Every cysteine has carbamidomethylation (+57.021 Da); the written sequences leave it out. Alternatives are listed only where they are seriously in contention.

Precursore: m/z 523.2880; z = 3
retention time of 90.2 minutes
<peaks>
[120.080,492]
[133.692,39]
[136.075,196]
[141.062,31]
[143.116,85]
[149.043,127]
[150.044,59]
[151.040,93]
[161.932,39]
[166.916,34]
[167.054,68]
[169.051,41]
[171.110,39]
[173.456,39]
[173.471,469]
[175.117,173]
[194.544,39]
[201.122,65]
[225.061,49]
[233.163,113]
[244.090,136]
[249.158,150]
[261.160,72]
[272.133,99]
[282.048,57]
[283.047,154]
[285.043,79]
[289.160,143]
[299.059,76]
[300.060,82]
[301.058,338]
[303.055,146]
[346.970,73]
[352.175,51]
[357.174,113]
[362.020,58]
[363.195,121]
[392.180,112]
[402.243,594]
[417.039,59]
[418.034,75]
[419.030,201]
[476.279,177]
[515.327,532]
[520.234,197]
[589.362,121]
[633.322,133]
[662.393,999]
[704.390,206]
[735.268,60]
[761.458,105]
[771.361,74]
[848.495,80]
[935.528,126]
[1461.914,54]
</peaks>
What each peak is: {"y1 +R": 175.117, "y2 +N": 289.160, "y3 +L": 402.243, "y4 +L": 515.327, "y5 +F": 662.393, "y6 +V": 761.458, "y7 +S": 848.495, "y8 +S": 935.528, "b3 +LYD": 392.180, "b5 +AG": 520.234, "b6 +I": 633.322, "y2-NH3": 272.133, "a2": 249.158, "internal GI-CO": 143.116, "internal GI": 171.110, "internal IS": 201.122, "internal FL-CO": 233.163, "internal DAG": 244.090, "internal FL": 261.160, "internal DAGI": 357.174, "Imm-F": 120.080, "Imm-Y": 136.075}
Suggested sequence: LYDAGISSVFLLNR
Estimated confidence: 0.99
Mods: none | Formula: C72H114N18O21 | Monoisotopic mass: 1566.8406 Da | Bonds covered: 10 of 13 | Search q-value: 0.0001 | Source protein: Collagen alpha-3(VI) chain-like protein (ROHU_018803, A0A498NB91) | Precursor neutral mass: 1566.842 Da | Stretches of unproven order: L1-D3, A4-G5

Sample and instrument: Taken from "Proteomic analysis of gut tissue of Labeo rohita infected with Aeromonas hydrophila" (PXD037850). The biological source of the sample is Labeo rohita. Sample details: material: intestine tissue; treatment: vehicle (PBS injection); time: 48 hours post infection. The peptides result from digestion with trypsin. The mass spectrometer used was Orbitrap Fusion, with HCD as the fragmentation method.